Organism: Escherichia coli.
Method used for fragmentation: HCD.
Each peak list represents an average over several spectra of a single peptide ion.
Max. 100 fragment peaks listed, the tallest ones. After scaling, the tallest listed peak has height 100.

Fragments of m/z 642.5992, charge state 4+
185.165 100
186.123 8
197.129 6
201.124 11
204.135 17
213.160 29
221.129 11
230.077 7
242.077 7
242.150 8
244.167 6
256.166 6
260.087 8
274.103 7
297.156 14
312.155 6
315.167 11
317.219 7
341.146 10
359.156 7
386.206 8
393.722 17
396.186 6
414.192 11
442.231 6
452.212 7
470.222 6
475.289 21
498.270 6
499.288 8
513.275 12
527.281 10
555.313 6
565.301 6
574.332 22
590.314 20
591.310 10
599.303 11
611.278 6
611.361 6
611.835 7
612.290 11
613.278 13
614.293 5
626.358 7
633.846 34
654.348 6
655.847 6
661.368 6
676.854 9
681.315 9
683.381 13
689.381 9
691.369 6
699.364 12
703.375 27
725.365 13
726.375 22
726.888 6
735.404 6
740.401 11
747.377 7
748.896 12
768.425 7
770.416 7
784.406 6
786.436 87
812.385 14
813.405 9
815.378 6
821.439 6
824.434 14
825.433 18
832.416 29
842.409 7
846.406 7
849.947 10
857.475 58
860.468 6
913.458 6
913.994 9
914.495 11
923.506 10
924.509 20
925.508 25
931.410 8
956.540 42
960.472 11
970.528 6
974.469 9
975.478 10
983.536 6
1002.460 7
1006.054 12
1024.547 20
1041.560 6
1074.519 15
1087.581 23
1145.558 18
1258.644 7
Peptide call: IVGDGIAIKPTGNK[Succinyl]M[Oxidation]VAPVDGTIGK
Assignment confidence: 0.60
Could also be: IVGDGIAIK[Succinyl]PTGNKM[Oxidation]VAPVDGTIGK (confidence 0.25); IVGDGIAIKP[Oxidation]TGNK[Succinyl]MVAPVDGTIGK (confidence 0.15)
The peaks do not settle the modification site.
Source protein: PTS system glucose-specific EIIA component (crr, P69783)
Position in protein: 46-70
Fragment ions for the leading candidate:
a2: 185.17
y2-H2O: 186.12
y4-NH3++: 201.12
y2: 204.14
b2: 213.16
int GDG: 230.08
int GIA: 242.15
int DGT: 274.10
int PVD: 312.16
y3: 317.22
y8++: 393.72
b5: 442.23
int PVDGT: 470.22
y5: 475.29
b6: 555.31
y6: 590.31
y6 isotope: 591.31
b7: 626.36
y7: 689.38
y8-H2O: 768.43
y8: 786.44
y16-NH3++: 842.41
y9: 857.48
y10: 956.54